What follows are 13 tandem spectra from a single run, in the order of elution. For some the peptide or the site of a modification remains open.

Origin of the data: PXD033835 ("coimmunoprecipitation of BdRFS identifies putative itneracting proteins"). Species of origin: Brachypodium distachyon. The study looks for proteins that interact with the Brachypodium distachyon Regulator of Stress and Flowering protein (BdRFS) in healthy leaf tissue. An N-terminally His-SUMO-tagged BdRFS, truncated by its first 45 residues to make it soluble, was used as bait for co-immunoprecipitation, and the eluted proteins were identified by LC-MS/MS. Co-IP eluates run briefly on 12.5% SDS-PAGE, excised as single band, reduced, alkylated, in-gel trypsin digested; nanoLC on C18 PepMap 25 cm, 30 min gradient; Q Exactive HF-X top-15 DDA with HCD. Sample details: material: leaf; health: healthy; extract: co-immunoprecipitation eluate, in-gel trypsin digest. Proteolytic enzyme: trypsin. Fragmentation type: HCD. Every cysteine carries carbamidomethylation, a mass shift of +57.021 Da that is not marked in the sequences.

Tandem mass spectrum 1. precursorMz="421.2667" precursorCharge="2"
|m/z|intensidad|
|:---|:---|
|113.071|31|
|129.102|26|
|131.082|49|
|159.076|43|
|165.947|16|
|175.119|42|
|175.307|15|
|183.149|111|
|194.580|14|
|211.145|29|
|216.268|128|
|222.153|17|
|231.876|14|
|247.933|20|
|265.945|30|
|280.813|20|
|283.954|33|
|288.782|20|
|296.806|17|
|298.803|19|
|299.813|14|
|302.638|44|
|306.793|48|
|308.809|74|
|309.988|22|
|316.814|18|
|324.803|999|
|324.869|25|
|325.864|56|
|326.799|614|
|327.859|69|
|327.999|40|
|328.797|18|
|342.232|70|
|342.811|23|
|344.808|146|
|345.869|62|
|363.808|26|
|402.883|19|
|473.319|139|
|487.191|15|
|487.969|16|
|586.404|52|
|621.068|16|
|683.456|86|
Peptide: GTPIAVKR, probability 70% / something unlisted, probability 30%
Interpreted peaks:
* 131.08 = a2
* 159.08 = b2
* 175.12 = y1
* 342.23 = y6^2
* 473.32 = y4
* 586.40 = y5
* 683.46 = y6

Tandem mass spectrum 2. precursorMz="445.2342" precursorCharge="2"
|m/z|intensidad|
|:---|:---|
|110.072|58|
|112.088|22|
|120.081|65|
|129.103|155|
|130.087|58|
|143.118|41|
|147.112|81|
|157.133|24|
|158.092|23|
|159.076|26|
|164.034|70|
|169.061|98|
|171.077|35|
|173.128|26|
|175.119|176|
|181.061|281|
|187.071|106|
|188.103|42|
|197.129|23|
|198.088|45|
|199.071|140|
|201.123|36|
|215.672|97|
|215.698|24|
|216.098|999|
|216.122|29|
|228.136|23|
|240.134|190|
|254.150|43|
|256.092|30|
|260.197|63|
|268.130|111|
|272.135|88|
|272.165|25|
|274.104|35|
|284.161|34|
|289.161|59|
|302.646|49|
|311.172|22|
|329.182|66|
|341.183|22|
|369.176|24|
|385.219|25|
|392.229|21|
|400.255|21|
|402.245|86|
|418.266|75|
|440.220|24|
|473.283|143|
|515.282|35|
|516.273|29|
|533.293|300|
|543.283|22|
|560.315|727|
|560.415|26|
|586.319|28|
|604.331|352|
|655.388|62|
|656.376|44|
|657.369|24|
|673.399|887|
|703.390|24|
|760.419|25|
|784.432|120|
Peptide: no confident match

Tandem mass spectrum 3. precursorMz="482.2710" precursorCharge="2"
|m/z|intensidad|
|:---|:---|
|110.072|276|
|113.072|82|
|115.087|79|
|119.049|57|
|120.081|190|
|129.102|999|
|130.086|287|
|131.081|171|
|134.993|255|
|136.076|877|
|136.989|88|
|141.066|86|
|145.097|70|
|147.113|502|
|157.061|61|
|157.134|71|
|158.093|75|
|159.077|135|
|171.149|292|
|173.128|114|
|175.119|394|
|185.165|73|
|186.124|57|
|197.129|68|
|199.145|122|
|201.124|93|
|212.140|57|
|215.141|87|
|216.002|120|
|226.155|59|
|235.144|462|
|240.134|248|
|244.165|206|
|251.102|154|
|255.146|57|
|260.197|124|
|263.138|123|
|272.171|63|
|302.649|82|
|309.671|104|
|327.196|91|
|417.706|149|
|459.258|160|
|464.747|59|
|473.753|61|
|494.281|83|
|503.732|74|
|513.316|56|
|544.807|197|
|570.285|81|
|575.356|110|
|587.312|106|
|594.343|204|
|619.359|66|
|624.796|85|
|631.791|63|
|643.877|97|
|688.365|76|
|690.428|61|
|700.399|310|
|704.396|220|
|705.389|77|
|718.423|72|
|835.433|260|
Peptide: KMESILSR, probability 85% / something unlisted, probability 15%
Interpreted peaks:
* 158.09 = y1-NH3
* 175.12 = y1
* 473.75 = parent-NH3^2
* 575.36 = y5
* 704.40 = y6
* 835.43 = y7

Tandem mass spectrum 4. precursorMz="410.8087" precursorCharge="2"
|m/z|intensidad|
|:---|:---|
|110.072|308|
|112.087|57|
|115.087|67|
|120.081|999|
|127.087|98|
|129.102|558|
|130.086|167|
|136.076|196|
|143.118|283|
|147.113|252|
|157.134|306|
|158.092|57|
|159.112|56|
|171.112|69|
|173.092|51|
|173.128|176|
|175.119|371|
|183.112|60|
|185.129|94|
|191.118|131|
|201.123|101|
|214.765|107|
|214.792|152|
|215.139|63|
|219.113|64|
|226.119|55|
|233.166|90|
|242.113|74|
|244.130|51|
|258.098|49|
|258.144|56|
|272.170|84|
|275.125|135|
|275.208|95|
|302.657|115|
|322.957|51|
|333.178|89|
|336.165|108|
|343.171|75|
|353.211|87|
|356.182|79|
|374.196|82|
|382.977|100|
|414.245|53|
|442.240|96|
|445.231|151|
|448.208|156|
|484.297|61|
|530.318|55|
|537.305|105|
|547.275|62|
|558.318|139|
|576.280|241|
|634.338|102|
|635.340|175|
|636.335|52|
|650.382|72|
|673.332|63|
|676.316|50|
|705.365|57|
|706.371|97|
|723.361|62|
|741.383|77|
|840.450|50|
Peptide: unknown

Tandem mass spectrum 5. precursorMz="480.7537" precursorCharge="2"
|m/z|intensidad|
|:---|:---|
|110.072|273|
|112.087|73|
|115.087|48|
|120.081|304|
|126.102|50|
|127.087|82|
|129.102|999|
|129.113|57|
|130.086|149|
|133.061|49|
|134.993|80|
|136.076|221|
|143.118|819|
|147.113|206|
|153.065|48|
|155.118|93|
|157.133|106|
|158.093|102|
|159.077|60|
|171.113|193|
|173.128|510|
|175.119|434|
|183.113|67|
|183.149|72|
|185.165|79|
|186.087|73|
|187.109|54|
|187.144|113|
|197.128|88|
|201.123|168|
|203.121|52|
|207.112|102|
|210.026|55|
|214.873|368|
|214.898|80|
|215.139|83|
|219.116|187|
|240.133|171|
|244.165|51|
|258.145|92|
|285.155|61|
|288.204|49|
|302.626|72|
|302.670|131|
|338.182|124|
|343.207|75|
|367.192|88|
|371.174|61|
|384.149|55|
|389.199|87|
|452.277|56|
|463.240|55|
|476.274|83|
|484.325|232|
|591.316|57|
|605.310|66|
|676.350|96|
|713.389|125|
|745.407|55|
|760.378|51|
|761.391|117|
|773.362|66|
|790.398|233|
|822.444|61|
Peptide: GINAESLEK, probability 90%
Interpreted peaks:
* 129.10 = y1-H2O
* 130.09 = y1-NH3
* 143.12 = a2
* 147.11 = y1
* 171.11 = b2
* 258.15 = y2-H2O
* 285.16 = b3
* 338.18 = b4-H2O
* 476.27 = y4
* 605.31 = y5
* 676.35 = y6
* 773.36 = y7-NH3
* 790.40 = y7

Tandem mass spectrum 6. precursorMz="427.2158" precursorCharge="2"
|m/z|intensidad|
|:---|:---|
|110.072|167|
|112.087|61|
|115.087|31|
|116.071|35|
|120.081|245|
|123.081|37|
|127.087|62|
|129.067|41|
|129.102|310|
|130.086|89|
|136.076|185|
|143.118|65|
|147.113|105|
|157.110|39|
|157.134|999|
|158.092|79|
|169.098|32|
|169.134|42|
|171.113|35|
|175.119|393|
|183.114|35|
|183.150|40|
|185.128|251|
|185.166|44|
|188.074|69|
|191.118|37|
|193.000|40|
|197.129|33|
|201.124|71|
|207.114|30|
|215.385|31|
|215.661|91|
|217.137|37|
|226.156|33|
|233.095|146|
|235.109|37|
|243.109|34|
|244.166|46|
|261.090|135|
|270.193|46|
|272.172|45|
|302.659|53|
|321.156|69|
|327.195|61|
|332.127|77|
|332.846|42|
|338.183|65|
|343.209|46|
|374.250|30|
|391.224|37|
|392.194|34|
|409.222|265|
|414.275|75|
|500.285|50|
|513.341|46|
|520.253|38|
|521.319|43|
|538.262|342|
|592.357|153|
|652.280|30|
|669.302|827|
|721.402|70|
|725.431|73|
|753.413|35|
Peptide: AIMEAYR, probability 90%
Interpreted peaks:
* 112.09 = immonium R-NH3
* 136.08 = immonium Y
* 157.11 = y1-H2O
* 157.13 = a2
* 158.09 = y1-NH3
* 175.12 = y1
* 185.13 = b2
* 207.11 = internal AY-CO
* 233.10 = internal ME-CO
* 235.11 = internal AY
* 261.09 = internal ME
* 321.16 = y2-NH3
* 332.13 = internal MEA
* 338.18 = y2
* 392.19 = y3-NH3
* 409.22 = y3
* 520.25 = y4-H2O
* 538.26 = y4
* 652.28 = y5-NH3
* 669.30 = y5

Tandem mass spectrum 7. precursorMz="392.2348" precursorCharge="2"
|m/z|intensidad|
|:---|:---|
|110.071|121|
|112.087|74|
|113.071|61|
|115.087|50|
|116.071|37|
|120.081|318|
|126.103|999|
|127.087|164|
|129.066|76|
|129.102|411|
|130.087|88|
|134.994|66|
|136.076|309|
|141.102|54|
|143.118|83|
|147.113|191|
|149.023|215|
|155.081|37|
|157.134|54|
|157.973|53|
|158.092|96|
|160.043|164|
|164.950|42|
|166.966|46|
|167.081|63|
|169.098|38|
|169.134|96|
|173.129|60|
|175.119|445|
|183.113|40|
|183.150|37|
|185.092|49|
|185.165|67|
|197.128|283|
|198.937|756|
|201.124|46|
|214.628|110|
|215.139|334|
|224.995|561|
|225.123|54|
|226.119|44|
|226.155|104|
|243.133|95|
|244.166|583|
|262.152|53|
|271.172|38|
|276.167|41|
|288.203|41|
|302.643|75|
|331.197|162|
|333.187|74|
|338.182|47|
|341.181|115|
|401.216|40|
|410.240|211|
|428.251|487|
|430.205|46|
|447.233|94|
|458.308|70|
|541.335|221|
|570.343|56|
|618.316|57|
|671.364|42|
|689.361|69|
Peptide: EILPSPK, probability 90%
Interpreted peaks:
* 129.10 = y1-H2O
* 130.09 = y1-NH3
* 147.11 = y1
* 214.63 = y4^2
* 215.14 = a2
* 225.12 = b2-H2O
* 226.16 = y2-H2O
* 243.13 = b2
* 244.17 = y2
* 271.17 = y5^2
* 331.20 = y3
* 410.24 = y4-H2O
* 428.25 = y4
* 541.34 = y5

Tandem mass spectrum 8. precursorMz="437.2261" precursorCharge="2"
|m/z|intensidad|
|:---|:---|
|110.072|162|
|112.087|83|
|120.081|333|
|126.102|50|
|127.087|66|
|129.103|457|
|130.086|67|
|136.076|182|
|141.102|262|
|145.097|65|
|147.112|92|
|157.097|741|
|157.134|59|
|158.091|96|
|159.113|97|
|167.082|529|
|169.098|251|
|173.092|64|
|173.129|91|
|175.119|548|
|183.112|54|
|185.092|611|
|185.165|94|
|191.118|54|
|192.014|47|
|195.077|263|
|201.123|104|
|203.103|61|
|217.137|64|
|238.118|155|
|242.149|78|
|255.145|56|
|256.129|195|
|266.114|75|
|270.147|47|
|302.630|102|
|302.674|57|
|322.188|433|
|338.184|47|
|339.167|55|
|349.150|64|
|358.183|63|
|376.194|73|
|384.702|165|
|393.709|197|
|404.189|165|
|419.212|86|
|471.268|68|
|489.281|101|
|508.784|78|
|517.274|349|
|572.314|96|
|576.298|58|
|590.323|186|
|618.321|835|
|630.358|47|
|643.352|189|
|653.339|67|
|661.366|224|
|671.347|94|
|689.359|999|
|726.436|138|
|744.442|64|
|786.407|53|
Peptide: unknown

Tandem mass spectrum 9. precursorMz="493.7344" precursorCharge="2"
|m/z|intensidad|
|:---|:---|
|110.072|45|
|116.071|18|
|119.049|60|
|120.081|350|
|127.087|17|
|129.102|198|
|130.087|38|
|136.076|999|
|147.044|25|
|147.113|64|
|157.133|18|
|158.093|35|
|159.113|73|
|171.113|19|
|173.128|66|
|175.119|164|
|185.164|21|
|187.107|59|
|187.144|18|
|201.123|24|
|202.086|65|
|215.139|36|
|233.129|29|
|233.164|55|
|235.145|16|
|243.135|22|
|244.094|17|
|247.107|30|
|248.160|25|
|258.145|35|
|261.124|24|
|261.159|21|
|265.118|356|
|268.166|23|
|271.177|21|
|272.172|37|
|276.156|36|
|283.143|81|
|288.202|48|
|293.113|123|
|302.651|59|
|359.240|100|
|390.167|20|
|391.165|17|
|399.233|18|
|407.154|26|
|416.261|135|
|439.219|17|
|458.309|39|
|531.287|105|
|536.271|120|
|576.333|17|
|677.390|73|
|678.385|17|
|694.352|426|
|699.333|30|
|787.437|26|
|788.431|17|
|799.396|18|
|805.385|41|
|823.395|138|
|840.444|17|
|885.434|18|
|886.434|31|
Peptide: YEYDQLR, probability 98%
Interpreted peaks:
* 136.08 = immonium Y
* 158.09 = y1-NH3
* 175.12 = y1
* 244.09 = internal DQ
* 265.12 = a2
* 271.18 = y2-NH3
* 288.20 = y2
* 293.11 = b2
* 399.23 = y3-NH3
* 407.15 = internal YDQ
* 416.26 = y3
* 531.29 = y4
* 694.35 = y5
* 805.39 = y6-H2O
* 823.40 = y6

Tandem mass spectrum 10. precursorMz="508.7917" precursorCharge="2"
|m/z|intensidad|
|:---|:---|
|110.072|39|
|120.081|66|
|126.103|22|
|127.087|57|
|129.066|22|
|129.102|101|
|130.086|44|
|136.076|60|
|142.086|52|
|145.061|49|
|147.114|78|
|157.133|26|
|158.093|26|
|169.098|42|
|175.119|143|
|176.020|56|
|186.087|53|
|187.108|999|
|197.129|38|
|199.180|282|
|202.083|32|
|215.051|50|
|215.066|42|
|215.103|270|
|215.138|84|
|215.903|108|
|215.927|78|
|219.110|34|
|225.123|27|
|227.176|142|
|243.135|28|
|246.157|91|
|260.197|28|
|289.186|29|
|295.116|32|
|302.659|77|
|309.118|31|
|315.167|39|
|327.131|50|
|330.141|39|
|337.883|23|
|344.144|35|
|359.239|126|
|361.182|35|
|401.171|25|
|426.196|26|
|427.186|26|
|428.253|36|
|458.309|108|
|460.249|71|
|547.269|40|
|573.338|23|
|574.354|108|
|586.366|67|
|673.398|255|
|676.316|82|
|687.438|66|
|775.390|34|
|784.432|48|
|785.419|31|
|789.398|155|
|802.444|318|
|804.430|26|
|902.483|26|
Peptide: SGGQLGSGLIK, probability 90%
Interpreted peaks:
* 129.10 = y1-H2O
* 130.09 = y1-NH3
* 145.06 = b2
* 147.11 = y1
* 202.08 = b3
* 260.20 = y2
* 330.14 = b4
* 426.20 = b5-NH3
* 428.25 = y9-NH3^2
* 574.35 = y6
* 687.44 = y7

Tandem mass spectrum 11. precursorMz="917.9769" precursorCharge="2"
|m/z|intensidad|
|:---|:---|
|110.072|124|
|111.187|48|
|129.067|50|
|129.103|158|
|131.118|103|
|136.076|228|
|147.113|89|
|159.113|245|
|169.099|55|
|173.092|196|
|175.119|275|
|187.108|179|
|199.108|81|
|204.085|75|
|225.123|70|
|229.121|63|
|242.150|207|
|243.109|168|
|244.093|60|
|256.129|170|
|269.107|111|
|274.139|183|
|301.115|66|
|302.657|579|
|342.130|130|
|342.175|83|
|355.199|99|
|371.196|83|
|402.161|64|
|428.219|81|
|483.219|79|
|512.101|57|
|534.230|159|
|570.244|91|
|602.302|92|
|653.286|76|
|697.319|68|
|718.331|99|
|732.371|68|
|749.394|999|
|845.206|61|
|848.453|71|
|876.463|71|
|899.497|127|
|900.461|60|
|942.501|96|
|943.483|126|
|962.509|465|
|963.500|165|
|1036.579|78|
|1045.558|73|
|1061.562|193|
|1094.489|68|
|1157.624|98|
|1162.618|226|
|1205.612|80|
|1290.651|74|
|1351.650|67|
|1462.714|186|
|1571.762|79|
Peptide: IGAEIDEAHALLGQNQR, probability 90%
Interpreted peaks:
* 110.07 = immonium H
* 175.12 = y1
* 242.15 = b3
* 371.20 = b4
* 602.30 = y5
* 899.50 = y8
* 1036.58 = y9
* 1290.65 = b13
* 1351.65 = y12

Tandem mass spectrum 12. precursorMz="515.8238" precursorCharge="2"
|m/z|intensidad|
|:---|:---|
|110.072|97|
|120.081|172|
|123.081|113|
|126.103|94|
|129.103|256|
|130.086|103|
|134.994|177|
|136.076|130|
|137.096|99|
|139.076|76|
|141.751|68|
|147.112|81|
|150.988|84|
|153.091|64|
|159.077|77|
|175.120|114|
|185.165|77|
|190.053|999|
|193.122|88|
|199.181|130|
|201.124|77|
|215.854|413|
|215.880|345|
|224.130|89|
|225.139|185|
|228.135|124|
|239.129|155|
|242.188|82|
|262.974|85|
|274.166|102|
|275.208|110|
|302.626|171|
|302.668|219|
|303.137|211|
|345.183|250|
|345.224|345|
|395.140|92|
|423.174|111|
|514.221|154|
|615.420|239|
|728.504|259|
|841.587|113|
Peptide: (+42.01)-M(+15.99)IIGGIIKK, probability 80% / something unlisted, probability 20%
Interpreted peaks:
* 129.10 = y1-H2O
* 130.09 = y1-NH3
* 147.11 = y1
* 190.05 = b1
* 228.14 = internal IGG
* 275.21 = y2
* 303.14 = b2
* 615.42 = y6
* 728.50 = y7
* 841.59 = y8

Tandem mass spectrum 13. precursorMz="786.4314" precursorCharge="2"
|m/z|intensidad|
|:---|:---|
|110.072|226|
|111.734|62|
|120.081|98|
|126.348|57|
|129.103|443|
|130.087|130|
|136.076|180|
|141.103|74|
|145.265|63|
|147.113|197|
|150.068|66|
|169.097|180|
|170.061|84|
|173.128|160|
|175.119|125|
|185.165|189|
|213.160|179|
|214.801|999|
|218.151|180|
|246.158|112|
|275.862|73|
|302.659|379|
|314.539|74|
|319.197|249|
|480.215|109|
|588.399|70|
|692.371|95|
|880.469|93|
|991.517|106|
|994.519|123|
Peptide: LVLDHNIADYVTAK, probability 95%
Interpreted peaks:
* 110.07 = immonium H
* 129.10 = y1-H2O
* 130.09 = y1-NH3
* 136.08 = immonium Y
* 147.11 = y1
* 185.17 = a2
* 213.16 = b2
* 218.15 = y2
* 319.20 = y3
* 692.37 = b6
* 880.47 = y8
* 991.52 = b9
* 994.52 = y9